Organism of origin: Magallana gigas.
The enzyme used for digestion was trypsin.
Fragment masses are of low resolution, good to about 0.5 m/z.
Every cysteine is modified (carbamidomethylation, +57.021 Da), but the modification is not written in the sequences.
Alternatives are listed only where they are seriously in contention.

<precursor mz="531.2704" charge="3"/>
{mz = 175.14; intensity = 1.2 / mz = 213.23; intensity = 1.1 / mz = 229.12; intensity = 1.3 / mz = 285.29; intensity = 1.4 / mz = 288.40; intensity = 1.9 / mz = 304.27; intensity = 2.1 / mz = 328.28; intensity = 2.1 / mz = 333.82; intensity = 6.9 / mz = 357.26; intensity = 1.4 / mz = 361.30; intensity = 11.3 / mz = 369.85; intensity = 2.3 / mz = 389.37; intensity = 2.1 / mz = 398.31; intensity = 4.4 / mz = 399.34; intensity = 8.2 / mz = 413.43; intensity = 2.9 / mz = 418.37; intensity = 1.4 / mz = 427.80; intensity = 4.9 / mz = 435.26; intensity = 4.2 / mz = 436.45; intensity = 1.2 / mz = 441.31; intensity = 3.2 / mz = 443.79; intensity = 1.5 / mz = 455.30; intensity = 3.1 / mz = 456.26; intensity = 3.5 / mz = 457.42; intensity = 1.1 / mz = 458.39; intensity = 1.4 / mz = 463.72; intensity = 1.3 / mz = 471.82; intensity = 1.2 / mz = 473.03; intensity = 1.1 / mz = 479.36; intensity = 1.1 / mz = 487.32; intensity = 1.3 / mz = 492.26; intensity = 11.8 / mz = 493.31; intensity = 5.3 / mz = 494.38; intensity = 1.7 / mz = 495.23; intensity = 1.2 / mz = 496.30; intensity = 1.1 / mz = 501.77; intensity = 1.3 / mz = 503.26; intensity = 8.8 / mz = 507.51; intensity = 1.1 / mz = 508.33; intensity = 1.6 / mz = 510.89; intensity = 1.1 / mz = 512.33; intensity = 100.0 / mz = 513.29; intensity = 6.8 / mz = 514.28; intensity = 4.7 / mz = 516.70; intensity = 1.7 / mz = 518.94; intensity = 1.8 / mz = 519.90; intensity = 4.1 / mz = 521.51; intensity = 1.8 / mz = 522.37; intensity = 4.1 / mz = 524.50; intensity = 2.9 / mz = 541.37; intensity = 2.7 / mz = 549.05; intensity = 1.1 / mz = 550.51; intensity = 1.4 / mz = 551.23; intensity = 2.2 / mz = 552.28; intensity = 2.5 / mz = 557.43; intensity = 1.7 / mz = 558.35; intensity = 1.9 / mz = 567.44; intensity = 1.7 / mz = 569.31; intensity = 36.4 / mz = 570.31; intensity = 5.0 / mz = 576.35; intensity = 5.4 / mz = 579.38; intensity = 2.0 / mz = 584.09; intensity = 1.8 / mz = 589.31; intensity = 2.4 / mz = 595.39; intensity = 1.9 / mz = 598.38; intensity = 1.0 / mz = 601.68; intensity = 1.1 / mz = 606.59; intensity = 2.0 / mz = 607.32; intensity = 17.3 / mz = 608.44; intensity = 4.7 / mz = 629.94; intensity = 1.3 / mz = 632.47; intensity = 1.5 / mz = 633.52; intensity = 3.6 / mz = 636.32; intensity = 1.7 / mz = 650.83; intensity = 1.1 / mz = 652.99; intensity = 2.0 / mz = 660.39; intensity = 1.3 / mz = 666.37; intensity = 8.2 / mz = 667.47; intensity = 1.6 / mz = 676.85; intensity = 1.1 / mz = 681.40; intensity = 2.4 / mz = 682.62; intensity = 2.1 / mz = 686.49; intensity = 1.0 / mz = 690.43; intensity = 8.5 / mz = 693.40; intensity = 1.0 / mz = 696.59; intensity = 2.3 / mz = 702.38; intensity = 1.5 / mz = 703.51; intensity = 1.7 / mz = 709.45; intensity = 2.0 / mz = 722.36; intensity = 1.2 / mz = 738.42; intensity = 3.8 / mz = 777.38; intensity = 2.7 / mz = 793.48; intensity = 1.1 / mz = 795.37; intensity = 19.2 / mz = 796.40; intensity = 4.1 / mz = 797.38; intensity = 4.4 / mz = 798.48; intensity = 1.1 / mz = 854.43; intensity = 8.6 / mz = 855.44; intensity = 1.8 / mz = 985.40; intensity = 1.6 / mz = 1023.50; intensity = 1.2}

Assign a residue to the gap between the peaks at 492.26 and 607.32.
gap=115.06; residue=aspartate (D); residue mass=115.03

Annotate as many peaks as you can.
y(5)++ = 304.27, b(3) = 328.28, y(7)++ = 398.31, b(7)++ = 399.34, b(8)++ = 427.80, y(3) = 435.26, y(3) M+1 = 436.45, b(4) = 441.31, y(4) = 492.26, y(9)-H2O++ = 503.26, y(9)++ = 512.33, a(5) = 541.37, b(5)-NH3 = 552.28, b(5) = 569.31, y(10)++ = 576.35, y(5)-H2O = 589.31, y(5) = 607.32, y(5) M+1 = 608.44, b(12)++ = 652.99, b(6) = 666.37, b(6) M+1 = 667.47, y(12)++ = 690.43, y(7)-H2O = 777.38, y(7) = 795.37, y(7) M+1 = 796.40, b(7) = 797.38, b(7) M+1 = 798.48, b(8) = 854.43, b(8) M+1 = 855.44

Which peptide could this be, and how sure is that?
VLDLQPMGMDGFLR (secure, 99%)

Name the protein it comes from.
Mitochondrial proton/calcium exchanger protein (A0A8W8IU57), residues 337 to 350 (not unique: other genes encoding it, 2).

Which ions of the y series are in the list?
y3, y4, y5, y7, y9, y10 and y12.

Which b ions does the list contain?
b3, b4, b5, b6, b7, b8 and b12.

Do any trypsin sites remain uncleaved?
There are none.